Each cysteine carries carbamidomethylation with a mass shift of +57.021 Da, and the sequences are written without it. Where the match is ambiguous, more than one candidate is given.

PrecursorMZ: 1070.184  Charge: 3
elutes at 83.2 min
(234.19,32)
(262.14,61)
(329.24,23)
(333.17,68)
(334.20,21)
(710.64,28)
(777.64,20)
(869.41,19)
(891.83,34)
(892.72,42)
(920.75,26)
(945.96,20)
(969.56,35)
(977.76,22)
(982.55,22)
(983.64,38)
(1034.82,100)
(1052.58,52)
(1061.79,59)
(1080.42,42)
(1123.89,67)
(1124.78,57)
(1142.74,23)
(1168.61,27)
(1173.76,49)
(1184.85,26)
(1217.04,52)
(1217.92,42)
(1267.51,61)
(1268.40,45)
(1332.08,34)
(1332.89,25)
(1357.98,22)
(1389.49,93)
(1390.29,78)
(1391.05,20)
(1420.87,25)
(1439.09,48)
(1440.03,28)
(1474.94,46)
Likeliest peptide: NFAVDETSVSGYIYHQLLGHEVEAQM[Oxidation]VR, 90%
Modified residues: oxidation on M26
Elemental formula: C141H214N38O46S
Backbone bonds with an ion: 8 of 27
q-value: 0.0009
Protein: Regulator of nonsense transcripts 1 homolog (UPF1, Q9FJR0)
Location: 447-474
Taxon: Arabidopsis thaliana
Observed mass: 3207.530 Da
Residues the ladder does not order: N1-F2, S8-V9, G11-R28
Labelled peaks: 234.19 a2, 262.14 b2, 333.17 b3, 1080.42 y18 2+, 1123.89 y19 2+, 1217.04 y21 2+, 1267.51 y22 2+, 1332.08 y23 2+, 1389.49 y24 2+, 1439.09 y25 2+

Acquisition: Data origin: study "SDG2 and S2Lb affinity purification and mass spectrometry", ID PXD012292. The sample derives from Arabidopsis thaliana. Affinity purification-mass spectrometry was used to identify proteins interacting with the Arabidopsis histone H3K4 methyltransferase SDG2 and the COMPASS-like subunit S2Lb. Immunoprecipitates from myc-SDG2 and S2Lb-GFP expressing seedlings were compared with wild-type seedling controls across biological replicates. Sample conditions: material: seedlings; time: 10 days old. The protease here was trypsin. Instrument for these spectra: Orbitrap Fusion. Fragments were measured at unit resolution, so match them within 0.5 m/z.